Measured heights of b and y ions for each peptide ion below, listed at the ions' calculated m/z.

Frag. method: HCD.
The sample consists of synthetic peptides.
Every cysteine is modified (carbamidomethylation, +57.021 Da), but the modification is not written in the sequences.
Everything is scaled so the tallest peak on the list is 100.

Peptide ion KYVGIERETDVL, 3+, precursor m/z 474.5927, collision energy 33
132.102 = 100 (y1) / 596.304 = 99 (b10 2+) / 292.166 = 9 (b2) / 645.838 = 9 (b11 2+)
391.234 = 8 (b3) / 1191.600 = 6 (b10) / 448.255 = 5 (b4) / 231.170 = 4 (y2)
488.267 = 3 (b8 2+) / 561.340 = 2 (b5) / 538.790 = 2 (b9 2+) / 690.382 = 1 (b6)
423.745 = 1 (b7 2+)

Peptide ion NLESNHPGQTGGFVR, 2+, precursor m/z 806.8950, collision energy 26
918.479 = 100 (y9) / 695.311 = 45 (b6) / 628.810 = 24 (y12 2+) / 693.331 = 18 (y13 2+)
1256.613 = 9 (y12) / 1055.538 = 9 (y10) / 175.119 = 8 (y1) / 821.426 = 7 (y8)
228.134 = 7 (b2) / 636.346 = 7 (y6) / 528.273 = 7 (y10 2+) / 749.873 = 6 (y14 2+)
585.294 = 6 (y11 2+) / 357.177 = 6 (b3) / 1169.581 = 5 (y11) / 1438.671 = 5 (b14)
1385.656 = 5 (y13) / 558.252 = 4 (b5) / 535.299 = 4 (y5) / 977.444 = 3 (b9)
444.209 = 3 (b4) / 1078.491 = 3 (b10) / 792.363 = 3 (b7) / 478.277 = 2 (y4)

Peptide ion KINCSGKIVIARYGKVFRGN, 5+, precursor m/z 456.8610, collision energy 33
493.252 = 100 (y4) / 690.399 = 86 (y12 2+) / 640.865 = 76 (y11 2+) / 680.370 = 49 (y18 3+)
642.356 = 45 (y17 3+) / 584.323 = 43 (y10 2+) / 746.941 = 37 (y13 2+) / 592.320 = 29 (y5)
133.061 = 28 (y1) / 451.250 = 21 (b8 2+) / 242.186 = 13 (b2) / 589.013 = 13 (y16 3+)
296.664 = 13 (y5 2+) / 498.296 = 12 (y13 3+) / 660.313 = 11 (b6) / 346.183 = 11 (y3)
460.602 = 11 (y12 3+) / 883.015 = 10 (y16 2+) / 500.784 = 10 (b9 2+) / 548.804 = 8 (y9 2+)
356.229 = 8 (b3) / 839.499 = 8 (y15 2+) / 520.961 = 6 (b14 3+) / 427.579 = 6 (y11 3+)
540.995 = 5 (y14 3+) / 603.292 = 5 (b5) / 780.938 = 5 (b14 2+) / 560.002 = 4 (y15 3+)
389.222 = 3 (y7 2+) / 190.082 = 3 (y2)

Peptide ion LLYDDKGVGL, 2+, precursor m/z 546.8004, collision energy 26
866.425 = 100 (y8) / 227.175 = 36 (b2) / 703.362 = 19 (y7) / 979.509 = 11 (y9)
433.716 = 8 (y8 2+) / 588.335 = 7 (y6) / 189.123 = 7 (y2) / 904.477 = 6 (b8)
490.258 = 4 (y9 2+) / 132.102 = 2 (y1) / 961.499 = 2 (b9) / 390.239 = 2 (b3)
473.308 = 2 (y5) / 805.409 = 1 (b7) / 345.213 = 1 (y4) / 505.266 = 1 (b4)
481.253 = 1 (b9 2+) / 620.293 = 1 (b5) / 748.388 = 1 (b6) / 288.192 = 1 (y3)